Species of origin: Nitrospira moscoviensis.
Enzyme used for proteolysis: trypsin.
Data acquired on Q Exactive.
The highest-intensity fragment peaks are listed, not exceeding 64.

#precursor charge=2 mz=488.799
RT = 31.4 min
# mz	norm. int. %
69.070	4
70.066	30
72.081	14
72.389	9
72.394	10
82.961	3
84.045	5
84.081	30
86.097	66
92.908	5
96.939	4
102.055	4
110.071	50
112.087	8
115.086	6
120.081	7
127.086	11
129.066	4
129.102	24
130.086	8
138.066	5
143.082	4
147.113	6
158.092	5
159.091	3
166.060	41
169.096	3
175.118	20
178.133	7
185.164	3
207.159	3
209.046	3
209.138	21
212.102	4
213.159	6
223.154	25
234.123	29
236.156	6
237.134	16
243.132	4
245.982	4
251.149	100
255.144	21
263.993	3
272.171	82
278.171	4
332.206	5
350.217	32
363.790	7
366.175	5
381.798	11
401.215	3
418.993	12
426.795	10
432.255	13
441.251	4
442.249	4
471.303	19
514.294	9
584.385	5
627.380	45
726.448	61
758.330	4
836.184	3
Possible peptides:
* LHVILEPR - very strong, 99%
Elemental formula: C45H77N13O11 | Theoretical neutral mass: 975.5866 Da | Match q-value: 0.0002 | Protein's organism: Nitrospira moscoviensis | Observed mass: 975.583 Da
Fragment assignments:
ion	m/z
b2	251.149
y2	272.171
imm L/I	86.097
y6	726.448
imm H	110.071
y5	627.380
b3	350.217
imm P	70.066
a2	223.154
internal HV-CO	209.138
y2-NH3	255.144
y1	175.118
internal HV	237.134
imm V	72.081
y7 2+	432.255
y4	514.294
imm R-NH3	112.087
internal VI	213.159
imm E-H2O	84.045
b3-H2O	332.206
y1-NH3	158.092
imm E	102.055
internal LE	243.132
y3	401.215
internal VI-CO	185.164